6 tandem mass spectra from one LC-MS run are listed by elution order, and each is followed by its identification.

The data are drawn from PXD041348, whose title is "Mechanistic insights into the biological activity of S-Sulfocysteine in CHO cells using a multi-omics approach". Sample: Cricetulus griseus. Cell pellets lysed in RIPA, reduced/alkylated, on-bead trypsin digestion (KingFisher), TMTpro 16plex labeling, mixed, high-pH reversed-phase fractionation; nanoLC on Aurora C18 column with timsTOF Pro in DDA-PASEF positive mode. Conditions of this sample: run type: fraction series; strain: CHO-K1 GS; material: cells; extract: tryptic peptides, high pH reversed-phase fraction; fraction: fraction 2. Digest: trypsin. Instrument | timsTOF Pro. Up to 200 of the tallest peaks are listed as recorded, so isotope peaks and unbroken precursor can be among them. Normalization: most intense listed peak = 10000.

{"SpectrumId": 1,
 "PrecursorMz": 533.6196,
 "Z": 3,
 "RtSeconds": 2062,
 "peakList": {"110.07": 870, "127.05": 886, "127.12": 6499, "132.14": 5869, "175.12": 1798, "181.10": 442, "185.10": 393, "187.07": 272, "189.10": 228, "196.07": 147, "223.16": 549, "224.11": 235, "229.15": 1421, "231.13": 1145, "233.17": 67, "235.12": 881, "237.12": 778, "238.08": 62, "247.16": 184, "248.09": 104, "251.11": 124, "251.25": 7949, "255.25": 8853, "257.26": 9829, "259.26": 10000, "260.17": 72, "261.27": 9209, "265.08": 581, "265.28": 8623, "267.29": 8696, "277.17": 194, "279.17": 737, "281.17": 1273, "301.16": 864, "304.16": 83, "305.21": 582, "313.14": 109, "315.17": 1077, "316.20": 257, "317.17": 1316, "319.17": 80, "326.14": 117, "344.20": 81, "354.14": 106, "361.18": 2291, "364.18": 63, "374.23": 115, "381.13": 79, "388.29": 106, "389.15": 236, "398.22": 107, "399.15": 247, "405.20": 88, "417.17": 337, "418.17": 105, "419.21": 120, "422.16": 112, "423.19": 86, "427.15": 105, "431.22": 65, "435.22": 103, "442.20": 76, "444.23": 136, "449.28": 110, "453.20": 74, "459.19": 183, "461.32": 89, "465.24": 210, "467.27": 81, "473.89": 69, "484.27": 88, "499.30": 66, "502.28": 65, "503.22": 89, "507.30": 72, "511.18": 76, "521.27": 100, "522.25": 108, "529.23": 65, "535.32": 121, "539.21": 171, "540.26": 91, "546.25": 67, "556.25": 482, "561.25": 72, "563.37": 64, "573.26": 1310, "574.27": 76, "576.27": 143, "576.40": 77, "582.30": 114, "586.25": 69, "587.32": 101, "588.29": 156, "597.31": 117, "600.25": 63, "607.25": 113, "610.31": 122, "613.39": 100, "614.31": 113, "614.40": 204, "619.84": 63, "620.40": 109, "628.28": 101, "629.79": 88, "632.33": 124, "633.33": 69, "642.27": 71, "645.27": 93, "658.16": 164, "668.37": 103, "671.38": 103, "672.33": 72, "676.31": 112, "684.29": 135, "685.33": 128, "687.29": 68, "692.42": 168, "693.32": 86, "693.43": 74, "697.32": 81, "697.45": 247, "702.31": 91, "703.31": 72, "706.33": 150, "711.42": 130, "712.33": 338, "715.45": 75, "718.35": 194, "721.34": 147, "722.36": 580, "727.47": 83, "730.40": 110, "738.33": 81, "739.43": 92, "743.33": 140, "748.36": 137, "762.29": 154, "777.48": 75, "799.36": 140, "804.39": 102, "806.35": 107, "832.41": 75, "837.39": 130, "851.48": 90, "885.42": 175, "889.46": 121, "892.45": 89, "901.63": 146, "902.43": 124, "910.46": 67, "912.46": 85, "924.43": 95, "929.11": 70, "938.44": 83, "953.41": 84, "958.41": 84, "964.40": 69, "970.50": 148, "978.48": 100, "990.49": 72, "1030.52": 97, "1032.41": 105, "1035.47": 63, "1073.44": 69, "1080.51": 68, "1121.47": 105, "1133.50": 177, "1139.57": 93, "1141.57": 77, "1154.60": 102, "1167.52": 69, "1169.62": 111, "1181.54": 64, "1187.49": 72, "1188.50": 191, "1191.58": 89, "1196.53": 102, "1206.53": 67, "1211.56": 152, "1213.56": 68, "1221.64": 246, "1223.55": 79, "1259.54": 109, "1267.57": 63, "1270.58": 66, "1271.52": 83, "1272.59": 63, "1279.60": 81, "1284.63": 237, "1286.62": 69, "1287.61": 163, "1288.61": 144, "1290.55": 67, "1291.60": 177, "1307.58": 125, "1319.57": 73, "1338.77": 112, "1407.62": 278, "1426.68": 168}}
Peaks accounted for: reporter ion at 127.12, reporter ion at 132.14, y1 at 175.12, y3^2 at 181.10, y2 at 304.16, whole tag at 305.21, y3 at 361.18, b2^2 at 449.28, y4-17 at 459.19, b1 at 465.24, y5-17 at 556.25, y5 at 573.26, y5+i at 574.27, b5^2 at 619.84, y6-18 at 684.29, y6 at 702.31, y6+i at 703.31, b5-17 at 1221.64
Peptide call: (tmtpro)-C(cam)K(tmtpro)EPDGER
Certainty: fairly high, 90%
Calculated mass: 1597.8379 Da; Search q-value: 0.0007

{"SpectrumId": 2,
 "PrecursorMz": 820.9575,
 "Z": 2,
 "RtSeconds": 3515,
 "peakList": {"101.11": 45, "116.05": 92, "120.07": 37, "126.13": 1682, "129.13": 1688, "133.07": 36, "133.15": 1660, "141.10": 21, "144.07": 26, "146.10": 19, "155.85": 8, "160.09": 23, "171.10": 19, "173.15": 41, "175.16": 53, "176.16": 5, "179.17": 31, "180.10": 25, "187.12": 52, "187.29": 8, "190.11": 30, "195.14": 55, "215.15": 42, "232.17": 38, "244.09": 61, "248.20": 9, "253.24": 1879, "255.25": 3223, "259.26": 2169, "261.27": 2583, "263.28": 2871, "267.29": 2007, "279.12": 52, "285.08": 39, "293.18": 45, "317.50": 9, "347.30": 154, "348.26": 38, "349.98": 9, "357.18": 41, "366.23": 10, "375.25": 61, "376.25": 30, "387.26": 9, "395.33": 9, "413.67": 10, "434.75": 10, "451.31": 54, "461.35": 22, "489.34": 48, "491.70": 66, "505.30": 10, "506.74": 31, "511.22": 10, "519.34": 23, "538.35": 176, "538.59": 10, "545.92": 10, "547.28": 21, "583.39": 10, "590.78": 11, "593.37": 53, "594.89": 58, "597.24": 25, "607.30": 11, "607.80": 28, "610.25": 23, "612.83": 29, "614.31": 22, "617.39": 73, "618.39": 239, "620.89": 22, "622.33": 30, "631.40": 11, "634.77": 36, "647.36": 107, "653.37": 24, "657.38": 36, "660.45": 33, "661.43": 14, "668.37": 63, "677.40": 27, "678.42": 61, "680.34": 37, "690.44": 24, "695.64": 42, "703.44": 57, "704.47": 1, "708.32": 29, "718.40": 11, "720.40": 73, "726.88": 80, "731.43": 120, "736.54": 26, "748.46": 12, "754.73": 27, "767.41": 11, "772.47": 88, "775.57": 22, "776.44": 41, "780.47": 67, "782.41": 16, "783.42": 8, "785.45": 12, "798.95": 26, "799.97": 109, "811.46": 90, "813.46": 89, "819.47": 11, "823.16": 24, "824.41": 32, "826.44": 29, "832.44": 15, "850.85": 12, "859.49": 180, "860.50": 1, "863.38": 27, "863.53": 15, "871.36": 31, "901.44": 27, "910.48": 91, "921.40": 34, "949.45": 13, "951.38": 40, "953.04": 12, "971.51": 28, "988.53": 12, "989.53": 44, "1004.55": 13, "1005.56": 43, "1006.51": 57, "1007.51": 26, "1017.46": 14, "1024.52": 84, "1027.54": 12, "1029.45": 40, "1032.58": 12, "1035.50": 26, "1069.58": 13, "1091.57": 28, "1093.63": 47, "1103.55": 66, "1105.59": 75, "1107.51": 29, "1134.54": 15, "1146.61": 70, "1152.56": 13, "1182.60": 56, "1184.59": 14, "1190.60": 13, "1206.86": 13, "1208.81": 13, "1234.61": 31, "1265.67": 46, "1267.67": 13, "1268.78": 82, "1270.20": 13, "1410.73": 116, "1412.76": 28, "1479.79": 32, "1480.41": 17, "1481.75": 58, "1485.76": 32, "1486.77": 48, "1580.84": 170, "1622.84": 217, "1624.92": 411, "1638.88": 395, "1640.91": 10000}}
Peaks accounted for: reporter ion at 126.13, reporter ion at 129.13, reporter ion at 133.15, a1 at 348.26, a2 at 461.35, b2 at 489.34, y2 at 538.35, b3 at 617.39, y3 at 653.37, a4 at 703.44, b4 at 731.43, y4 at 782.41, y4+i at 783.42, b5 at 859.49, b5+i at 860.50, y5 at 910.48, b6-17 at 971.51, b6 at 988.53, y6-18 at 1006.51, y6-18+i at 1007.51, y6 at 1024.52, b7 at 1103.55, b8 at 1190.60, y8 at 1265.67, precursor at 1640.91
Peptide call: (tmtpro)-ALQNQEDSK(tmtpro)
Certainty: fairly high, 90%
Calculated mass: 1639.9026 Da; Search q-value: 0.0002

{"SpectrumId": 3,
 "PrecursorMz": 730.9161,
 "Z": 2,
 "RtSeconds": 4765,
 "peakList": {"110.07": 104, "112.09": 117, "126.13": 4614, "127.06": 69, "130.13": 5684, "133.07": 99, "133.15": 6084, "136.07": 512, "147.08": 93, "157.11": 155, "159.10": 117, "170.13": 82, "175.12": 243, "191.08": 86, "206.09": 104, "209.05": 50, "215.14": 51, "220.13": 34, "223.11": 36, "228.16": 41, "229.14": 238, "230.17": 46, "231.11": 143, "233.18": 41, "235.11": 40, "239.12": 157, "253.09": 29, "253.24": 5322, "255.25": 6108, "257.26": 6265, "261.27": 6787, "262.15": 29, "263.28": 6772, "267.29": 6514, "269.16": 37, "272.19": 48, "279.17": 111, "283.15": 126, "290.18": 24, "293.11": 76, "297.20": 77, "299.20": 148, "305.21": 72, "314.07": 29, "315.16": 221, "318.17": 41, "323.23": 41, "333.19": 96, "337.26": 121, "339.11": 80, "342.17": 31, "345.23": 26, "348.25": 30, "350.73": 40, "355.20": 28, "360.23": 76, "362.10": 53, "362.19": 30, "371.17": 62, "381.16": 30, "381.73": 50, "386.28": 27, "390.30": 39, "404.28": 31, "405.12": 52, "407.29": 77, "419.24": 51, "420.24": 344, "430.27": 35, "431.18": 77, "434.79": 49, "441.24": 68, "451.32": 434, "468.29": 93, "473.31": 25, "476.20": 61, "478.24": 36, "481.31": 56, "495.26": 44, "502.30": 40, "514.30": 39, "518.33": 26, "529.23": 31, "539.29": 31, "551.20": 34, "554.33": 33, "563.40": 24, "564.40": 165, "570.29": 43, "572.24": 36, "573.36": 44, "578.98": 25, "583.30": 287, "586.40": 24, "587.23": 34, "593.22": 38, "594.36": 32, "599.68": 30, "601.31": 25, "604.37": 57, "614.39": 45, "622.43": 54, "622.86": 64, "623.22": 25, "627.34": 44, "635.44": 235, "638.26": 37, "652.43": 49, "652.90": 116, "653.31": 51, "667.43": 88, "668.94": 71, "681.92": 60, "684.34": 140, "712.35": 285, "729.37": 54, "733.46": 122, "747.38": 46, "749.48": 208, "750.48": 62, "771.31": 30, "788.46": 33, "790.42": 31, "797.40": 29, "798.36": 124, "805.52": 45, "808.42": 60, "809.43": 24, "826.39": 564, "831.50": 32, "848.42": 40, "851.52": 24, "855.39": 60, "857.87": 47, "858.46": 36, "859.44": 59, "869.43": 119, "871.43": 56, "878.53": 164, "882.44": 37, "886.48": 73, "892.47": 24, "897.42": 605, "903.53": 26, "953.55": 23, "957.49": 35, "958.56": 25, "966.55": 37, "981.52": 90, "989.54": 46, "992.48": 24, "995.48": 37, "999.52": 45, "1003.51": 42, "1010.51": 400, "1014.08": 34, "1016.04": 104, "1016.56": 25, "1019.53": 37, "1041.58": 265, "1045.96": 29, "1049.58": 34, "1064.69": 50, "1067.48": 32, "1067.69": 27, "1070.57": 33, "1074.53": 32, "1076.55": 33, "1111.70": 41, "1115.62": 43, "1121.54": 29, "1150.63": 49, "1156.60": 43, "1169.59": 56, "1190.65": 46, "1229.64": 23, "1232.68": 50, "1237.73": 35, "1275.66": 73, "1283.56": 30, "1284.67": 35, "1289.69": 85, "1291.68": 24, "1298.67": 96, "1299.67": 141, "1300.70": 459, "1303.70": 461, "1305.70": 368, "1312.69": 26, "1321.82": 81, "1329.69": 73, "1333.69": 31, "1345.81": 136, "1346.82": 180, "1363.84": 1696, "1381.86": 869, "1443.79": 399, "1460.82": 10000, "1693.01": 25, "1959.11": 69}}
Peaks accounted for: reporter ion at 126.13, reporter ion at 130.13, reporter ion at 133.15, immonium Y at 136.07, whole tag at 305.21, b1 at 420.24, y1 at 451.32, y2 at 564.40, b2 at 583.30, y3 at 635.44, a3 at 684.34, b3 at 712.35, y4 at 749.48, y4+i at 750.48, b4 at 826.39, a5 at 869.43, y5 at 878.53, b5 at 897.42, b6 at 1010.51, y6 at 1041.58, precursor at 1460.82
Peptide call: (tmtpro)-DYENAIK(tmtpro)
Certainty: fairly high, 90%
Calculated mass: 1459.8168 Da; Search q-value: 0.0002

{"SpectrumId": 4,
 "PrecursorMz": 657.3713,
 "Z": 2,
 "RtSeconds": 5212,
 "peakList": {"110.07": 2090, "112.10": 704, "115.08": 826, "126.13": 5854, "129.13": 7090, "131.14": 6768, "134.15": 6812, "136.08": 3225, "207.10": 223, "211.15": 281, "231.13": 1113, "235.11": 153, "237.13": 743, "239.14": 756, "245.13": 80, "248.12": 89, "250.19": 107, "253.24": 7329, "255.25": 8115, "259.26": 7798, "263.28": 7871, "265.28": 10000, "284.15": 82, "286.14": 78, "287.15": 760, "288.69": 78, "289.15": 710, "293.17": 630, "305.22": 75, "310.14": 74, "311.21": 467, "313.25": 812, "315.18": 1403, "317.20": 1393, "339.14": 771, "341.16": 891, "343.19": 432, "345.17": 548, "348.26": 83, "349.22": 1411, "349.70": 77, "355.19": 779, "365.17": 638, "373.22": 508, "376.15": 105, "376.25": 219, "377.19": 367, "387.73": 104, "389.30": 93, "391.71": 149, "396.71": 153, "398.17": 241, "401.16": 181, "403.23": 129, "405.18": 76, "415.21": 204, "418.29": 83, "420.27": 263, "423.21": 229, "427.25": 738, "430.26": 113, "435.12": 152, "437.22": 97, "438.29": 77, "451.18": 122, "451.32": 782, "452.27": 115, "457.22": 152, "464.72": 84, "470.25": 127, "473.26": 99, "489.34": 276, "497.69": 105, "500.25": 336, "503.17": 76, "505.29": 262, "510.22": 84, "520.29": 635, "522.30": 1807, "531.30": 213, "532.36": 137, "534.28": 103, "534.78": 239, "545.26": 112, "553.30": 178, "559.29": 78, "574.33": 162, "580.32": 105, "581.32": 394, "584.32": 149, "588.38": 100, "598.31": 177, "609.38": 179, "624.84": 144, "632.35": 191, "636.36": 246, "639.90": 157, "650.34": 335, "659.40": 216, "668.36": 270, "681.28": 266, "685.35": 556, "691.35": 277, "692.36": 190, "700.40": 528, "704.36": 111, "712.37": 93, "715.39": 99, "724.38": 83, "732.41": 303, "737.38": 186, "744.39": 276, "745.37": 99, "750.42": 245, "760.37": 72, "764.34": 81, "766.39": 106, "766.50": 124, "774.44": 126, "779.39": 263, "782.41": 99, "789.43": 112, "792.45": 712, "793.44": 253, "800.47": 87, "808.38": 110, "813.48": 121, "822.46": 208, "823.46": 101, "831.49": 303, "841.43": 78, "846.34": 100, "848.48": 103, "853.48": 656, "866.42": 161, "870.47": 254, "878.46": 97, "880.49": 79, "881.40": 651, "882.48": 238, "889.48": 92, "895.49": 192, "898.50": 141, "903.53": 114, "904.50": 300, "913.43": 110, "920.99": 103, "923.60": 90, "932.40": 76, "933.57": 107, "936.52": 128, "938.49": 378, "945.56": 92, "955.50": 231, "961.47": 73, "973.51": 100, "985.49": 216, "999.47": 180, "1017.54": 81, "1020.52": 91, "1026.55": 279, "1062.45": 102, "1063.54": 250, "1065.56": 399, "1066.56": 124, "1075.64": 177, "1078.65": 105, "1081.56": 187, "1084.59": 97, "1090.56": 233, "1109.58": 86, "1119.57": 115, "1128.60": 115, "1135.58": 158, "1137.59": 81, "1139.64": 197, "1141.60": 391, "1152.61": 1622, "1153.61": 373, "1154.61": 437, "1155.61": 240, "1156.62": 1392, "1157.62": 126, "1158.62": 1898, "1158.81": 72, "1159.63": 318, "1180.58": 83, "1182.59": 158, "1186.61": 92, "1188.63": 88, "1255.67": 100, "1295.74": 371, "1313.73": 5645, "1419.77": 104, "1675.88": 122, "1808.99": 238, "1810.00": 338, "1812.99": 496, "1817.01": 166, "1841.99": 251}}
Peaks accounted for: reporter ion at 126.13, reporter ion at 129.13, reporter ion at 131.14, reporter ion at 134.15, immonium Y at 136.08, a1 at 348.26, b1 at 376.25, y4 at 522.30, b5-18 at 774.44, b5 at 792.45, b5+i at 793.44, y8 at 938.49, b6 at 955.50, b7 at 1026.55, b8 at 1139.64
Peptide call: (tmtpro)-ASISEYALR
Certainty: fairly high, 90%
Calculated mass: 1312.7312 Da; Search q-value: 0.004

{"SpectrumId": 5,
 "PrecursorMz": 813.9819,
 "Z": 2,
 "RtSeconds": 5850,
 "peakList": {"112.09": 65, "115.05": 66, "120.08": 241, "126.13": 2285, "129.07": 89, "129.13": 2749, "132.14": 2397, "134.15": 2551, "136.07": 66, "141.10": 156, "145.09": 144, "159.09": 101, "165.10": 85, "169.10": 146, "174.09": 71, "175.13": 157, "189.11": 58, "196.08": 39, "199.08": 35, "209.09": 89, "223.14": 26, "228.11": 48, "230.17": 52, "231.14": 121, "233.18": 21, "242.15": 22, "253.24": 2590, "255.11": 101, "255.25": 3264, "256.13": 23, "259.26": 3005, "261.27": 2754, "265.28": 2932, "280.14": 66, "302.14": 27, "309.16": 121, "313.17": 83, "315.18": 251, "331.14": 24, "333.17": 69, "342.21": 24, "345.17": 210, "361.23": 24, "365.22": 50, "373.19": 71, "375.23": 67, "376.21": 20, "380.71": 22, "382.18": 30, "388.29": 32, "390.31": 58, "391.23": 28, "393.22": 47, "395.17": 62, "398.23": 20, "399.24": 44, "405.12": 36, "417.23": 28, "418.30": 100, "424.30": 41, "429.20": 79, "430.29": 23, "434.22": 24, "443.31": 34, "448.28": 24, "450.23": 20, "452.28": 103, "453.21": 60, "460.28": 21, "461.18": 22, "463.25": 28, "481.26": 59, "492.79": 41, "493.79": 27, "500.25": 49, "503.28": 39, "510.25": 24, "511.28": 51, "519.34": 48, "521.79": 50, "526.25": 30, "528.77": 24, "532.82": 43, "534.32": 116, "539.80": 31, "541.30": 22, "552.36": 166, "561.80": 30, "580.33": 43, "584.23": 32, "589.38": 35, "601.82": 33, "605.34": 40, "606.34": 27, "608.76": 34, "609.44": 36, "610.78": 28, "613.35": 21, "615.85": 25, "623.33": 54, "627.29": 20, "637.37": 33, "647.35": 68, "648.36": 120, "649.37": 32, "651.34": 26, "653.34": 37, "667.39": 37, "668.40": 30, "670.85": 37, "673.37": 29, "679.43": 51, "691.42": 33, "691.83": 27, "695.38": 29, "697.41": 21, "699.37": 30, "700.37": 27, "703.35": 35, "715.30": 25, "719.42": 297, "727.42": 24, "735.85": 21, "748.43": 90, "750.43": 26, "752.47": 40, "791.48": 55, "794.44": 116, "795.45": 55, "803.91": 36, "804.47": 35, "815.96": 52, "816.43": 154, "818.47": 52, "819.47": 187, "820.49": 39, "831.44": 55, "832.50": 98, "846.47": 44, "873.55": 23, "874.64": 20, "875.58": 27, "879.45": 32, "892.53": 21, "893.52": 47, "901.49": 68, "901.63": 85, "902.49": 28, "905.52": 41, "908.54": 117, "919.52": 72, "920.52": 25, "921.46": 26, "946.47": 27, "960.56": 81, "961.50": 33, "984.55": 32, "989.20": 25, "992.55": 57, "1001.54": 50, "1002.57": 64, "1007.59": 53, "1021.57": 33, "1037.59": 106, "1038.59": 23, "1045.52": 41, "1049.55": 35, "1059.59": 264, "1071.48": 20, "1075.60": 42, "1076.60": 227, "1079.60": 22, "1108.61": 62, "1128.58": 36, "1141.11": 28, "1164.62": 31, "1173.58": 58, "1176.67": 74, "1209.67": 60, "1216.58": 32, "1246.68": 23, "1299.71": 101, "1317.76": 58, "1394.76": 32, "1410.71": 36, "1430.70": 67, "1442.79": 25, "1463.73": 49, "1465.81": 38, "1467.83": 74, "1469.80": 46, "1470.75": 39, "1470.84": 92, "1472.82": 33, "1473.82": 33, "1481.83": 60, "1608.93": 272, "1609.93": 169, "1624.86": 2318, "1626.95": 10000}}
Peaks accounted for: reporter ion at 126.13, reporter ion at 129.13, reporter ion at 132.14, reporter ion at 134.15, a1 at 390.31, y4^2 at 398.23, b1 at 418.30, b2 at 519.34, y2 at 552.36, y8^2 at 605.34, y3 at 667.39, y3+i at 668.40, b4 at 719.42, b5 at 832.50, y5 at 908.54, b6 at 960.56, y6 at 1037.59, y6+i at 1038.59, b7 at 1075.60, y7 at 1108.61, y8 at 1209.67, precursor at 1626.95
Peptide call: (tmtpro)-LTAELQDTK(tmtpro)
Certainty: fairly high, 90%
Calculated mass: 1625.9485 Da; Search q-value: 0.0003

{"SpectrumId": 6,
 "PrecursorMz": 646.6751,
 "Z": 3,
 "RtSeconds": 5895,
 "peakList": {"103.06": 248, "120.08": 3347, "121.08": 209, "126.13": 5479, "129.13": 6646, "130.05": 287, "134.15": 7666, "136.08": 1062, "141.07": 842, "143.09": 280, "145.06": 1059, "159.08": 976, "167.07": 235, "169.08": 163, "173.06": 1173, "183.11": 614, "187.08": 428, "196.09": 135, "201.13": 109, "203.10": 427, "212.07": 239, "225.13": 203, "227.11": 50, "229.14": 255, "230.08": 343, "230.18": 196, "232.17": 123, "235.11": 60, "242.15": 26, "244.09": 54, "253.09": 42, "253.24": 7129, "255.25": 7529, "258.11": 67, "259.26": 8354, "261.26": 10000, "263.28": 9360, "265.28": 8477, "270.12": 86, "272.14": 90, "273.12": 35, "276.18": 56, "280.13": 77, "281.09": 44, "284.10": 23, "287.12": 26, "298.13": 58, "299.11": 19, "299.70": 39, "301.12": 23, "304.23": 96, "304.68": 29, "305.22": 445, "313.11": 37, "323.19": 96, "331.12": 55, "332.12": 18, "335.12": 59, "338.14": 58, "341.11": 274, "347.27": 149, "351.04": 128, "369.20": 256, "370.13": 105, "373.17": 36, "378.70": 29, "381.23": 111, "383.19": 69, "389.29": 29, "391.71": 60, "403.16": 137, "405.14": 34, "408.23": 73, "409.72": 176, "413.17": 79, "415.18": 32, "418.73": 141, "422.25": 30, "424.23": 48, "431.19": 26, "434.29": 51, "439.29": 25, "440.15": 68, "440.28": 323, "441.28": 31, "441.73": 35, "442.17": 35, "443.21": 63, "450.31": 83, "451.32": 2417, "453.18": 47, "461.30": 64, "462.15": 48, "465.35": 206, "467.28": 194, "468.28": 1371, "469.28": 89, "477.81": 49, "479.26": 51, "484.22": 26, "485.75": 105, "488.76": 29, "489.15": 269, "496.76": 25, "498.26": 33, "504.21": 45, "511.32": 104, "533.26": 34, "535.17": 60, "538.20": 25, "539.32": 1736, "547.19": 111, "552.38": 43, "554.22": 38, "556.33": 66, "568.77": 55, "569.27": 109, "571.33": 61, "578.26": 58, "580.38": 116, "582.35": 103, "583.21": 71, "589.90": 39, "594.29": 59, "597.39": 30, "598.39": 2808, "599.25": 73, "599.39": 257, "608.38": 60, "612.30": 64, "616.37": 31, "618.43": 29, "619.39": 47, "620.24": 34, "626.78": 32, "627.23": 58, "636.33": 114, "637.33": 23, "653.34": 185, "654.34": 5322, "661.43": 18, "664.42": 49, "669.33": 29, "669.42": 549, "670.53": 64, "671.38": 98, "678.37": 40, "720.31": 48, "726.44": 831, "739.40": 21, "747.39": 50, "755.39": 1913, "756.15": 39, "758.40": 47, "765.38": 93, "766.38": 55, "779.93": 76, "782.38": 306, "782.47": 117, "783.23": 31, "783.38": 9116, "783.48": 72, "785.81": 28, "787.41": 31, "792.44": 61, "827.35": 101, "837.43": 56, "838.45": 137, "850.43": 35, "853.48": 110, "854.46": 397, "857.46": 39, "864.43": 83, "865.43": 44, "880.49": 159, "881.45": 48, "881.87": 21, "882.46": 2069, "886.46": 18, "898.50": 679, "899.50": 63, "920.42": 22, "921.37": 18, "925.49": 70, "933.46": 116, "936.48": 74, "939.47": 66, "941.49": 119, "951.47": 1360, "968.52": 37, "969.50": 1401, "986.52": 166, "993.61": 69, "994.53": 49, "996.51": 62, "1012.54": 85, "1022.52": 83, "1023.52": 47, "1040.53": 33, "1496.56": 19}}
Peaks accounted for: immonium F at 120.08, reporter ion at 126.13, reporter ion at 129.13, reporter ion at 134.15, immonium Y at 136.08, int. DGG at 230.08, y2^2 at 299.70, int. VSAD at 373.17, int. ADEV at 415.18, y1-17 at 434.29, a1 at 440.28, a1+i at 441.28, y1 at 451.32, b1 at 468.28, a2 at 511.32, b2 at 539.32, y2-18 at 580.38, y2 at 598.39, y2+i at 599.39, b3-18 at 636.33, b3 at 654.34, y3 at 669.42, y4 at 726.44, a4 at 755.39, b4-18 at 765.38, b4-18+i at 766.38, b4 at 783.38, a5 at 854.46, b5-18 at 864.43, b5-18+i at 865.43, y6-18 at 880.49, b5 at 882.46, y6 at 898.50, y6+i at 899.50, a6 at 941.49, b6-18 at 951.47, b6 at 969.50, b7-18 at 1022.52, b7-18+i at 1023.52, b7 at 1040.53
Peptide call: (tmtpro)-YADEVSADGGAFK(tmtpro)
Certainty: high, 99%
Calculated mass: 1937.0028 Da; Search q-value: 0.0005